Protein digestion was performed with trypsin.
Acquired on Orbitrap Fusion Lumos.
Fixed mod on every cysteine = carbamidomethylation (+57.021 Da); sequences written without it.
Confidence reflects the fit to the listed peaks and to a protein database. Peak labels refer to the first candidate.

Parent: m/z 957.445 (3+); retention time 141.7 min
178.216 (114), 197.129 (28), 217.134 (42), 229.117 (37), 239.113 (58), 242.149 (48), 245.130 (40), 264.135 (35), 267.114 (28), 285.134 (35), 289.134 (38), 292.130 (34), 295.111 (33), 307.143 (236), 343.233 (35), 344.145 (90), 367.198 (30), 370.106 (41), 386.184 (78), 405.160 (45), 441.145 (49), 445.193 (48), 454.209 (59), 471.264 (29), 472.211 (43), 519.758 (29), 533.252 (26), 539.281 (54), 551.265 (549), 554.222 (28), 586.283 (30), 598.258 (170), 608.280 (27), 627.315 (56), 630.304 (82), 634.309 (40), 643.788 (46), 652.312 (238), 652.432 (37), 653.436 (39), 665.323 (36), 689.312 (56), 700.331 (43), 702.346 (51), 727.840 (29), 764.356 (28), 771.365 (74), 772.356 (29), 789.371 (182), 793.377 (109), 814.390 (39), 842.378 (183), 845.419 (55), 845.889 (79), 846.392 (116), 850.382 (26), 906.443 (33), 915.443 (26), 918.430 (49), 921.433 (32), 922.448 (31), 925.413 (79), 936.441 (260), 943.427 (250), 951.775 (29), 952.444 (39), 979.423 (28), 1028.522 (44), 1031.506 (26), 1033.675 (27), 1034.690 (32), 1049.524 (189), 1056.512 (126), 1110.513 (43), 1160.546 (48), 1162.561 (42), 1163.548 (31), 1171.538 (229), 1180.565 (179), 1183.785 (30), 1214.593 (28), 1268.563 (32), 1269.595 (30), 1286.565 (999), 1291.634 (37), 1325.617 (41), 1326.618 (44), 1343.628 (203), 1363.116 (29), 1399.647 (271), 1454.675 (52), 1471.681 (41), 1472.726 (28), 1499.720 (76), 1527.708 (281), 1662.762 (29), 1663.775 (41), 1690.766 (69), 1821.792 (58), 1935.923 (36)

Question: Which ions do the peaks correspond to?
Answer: 1286.565 -> b12, 551.265 -> y4, 1527.708 -> b14, 1399.647 -> b13, 936.441 -> y7, 943.427 -> b9, 652.312 -> y5, 307.143 -> y2, 1171.538 -> b11, 1343.628 -> y10, 1049.524 -> y8, 842.378 -> b8, 789.371 -> y6, 1180.565 -> y9, 598.258 -> b6, 1056.512 -> b10, 846.392 -> b15++ M+1, 344.145 -> int(LDD), 925.413 -> b9-H2O, 845.889 -> b15++, 386.184 -> y6-H2O++, 1499.720 -> a14, 771.365 -> y6-H2O, 1690.766 -> b15, 454.209 -> y3, 239.113 -> int(HT), 689.312 -> int(PFTLDD), 918.430 -> y7-H2O, 242.149 -> int(LQ), 1160.546 -> b20++, 445.193 -> int(TLDD), 643.788 -> b12++, 405.160 -> int(PFC), 1028.522 -> a10, 1326.618 -> y10-H2O M+1, 700.331 -> b13++, 217.134 -> int(PF-CO), 1162.561 -> y9-H2O, 1471.681 -> y11, 1325.617 -> y10-H2O, 245.130 -> int(PF), 814.390 -> a8, 289.134 -> y2-H2O, 229.117 -> int(LD), 285.134 -> int(FH), 264.135 -> int(QY-CO), 292.130 -> int(QY), 295.111 -> int(YM), 1268.563 -> b12-H2O, 1163.548 -> y9-NH3, 951.775 -> p-NH3+++, 727.840 -> y11-NH3++, 519.758 -> b10-H2O++, 267.114 -> int(YM-CO), 764.356 -> b14++, 533.252 -> y4-H2O, 1031.506 -> y8-H2O

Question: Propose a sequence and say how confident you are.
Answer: [Gln->pyro-Glu]-QAGSDRPFTLDDLQYMIFHTPFCK (very high)

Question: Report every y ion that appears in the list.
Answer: y2, y3, y4, y5, y6, y7, y8, y9, y10 and y11.